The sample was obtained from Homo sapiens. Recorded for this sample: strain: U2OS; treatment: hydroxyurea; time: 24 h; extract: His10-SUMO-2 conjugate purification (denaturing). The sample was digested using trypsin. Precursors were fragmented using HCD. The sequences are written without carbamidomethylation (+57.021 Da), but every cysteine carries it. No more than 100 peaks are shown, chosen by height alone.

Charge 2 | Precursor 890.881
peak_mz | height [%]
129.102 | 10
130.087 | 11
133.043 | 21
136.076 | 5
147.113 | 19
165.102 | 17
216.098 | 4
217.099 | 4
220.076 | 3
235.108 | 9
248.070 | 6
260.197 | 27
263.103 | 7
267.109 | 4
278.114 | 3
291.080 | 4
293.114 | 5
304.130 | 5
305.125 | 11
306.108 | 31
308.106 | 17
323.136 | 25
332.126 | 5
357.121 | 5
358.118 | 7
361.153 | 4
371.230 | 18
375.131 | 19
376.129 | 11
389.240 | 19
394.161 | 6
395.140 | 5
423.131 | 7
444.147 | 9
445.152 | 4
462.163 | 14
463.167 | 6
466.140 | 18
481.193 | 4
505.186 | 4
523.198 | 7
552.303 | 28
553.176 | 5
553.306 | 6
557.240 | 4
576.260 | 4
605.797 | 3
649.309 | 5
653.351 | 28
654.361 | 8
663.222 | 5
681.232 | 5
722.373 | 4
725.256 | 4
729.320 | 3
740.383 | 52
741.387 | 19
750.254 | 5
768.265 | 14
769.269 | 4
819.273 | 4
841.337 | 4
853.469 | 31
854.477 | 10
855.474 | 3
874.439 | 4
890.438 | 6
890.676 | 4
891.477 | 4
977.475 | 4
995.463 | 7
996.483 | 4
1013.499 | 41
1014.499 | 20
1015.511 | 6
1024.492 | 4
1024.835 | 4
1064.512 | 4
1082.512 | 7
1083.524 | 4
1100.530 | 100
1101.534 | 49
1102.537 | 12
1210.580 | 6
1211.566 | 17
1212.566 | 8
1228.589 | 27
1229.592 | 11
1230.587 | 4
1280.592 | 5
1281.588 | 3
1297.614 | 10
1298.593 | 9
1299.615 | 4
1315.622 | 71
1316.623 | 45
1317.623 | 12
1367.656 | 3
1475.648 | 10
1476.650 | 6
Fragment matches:
ion	m/z
y1	147.11
y2	260.20
y3	389.24
y4	552.30
y5	653.35
y6	740.38
y7	853.47
y8	1013.50
y9	1100.53
y10	1228.59
y11	1315.62
y12	1475.65
b2	306.11
b3	466.14
b4	553.18
b5	681.23
b6	768.27
y1-18	129.10
y1-17	130.09
y3-18	371.23
y6-18	722.37
y9-18	1082.51
y10-18	1210.58
y10-17	1211.57
y10-18(2+)	605.80
y11-18	1297.61
y11-17	1298.59
y11-18(2+)	649.31
y12-18(2+)	729.32
b5-18	663.22
b6-18	750.25
a2	278.11
int(SQ)	216.10
int(CS-28)	220.08
int(CS)	248.07
int(YE)	293.11
int(FC)	308.11
int(CSQ-18)	358.12
int(SCL)	361.15
int(CSQ)	376.13
int(TYE)	394.16
int(FCS)	395.14
int(STYE)	481.19
int(FCSQ)	523.20
C(cam) immonium	133.04
Y immonium	136.08
y4 13C	553.31
y5 13C	654.36
y6 13C	741.39
b6 13C	769.27
y7 13C	854.48
y7 13C2	855.47
y8 13C	1014.50
y8 13C2	1015.51
y9-18 13C	1083.52
y9 13C	1101.53
y9 13C2	1102.54
y10-17 13C	1212.57
y10 13C	1229.59
y10 13C2	1230.59
y11 13C	1316.62
y11 13C2	1317.62
y12 13C	1476.65
Hits: {"(+43.01)-DFCSQSCLSTYELK": "very strong"}
Modified residues: carbamylation on the N-terminus
Molecular formula: C74H113N19O28S2
Explained intensity: 80%
Source protein: Zinc finger MYM-type protein 4 (ZMYM4, Q5VZL5)
Measured neutral mass: 1779.747 Da
Stretches of unproven order: D1-F2